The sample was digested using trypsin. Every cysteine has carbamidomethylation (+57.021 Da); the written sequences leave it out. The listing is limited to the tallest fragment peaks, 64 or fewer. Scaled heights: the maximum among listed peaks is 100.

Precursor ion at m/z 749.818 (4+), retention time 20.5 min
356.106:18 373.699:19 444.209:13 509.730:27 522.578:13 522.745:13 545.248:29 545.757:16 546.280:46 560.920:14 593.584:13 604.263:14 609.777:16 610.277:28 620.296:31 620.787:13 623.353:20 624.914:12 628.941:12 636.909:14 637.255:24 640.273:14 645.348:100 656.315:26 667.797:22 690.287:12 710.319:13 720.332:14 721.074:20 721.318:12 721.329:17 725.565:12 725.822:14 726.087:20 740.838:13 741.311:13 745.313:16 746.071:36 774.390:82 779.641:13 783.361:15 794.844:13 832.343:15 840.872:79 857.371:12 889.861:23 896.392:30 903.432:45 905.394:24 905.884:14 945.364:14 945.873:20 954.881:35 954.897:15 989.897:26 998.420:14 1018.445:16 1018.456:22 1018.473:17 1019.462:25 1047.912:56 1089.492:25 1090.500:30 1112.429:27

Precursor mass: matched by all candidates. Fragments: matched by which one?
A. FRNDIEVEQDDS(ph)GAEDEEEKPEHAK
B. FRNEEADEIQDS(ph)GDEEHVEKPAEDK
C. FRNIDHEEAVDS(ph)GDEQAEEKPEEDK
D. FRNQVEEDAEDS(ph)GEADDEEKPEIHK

D fits best.

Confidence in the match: almost certain, 99%
Fragment annotation: 509.730 b8 2+ | 545.248 b9 2+ | 546.280 b4 | 593.584 y15 3+ | 609.777 b10 2+ | 620.296 y10 2+ | 623.353 y5 | 645.348 b5 | 720.332 y12 2+ | 745.313 precursor-H2O 4+ | 774.390 b6 | 783.361 y14-H3PO4 2+ | 794.844 b14-H3PO4 2+ | 832.343 y14 2+ | 840.872 y15-H3PO4 2+ | 889.861 y15 2+ | 903.432 b7 | 905.394 y16-H3PO4 2+ | 945.364 b17-H3PO4 2+ | 945.873 y16-NH3 2+ | 989.897 y17 2+ | 998.420 y18-H3PO4 2+ | 1018.456 b8 | 1019.462 b8 isotope | 1089.492 b9 | 1090.500 b9 isotope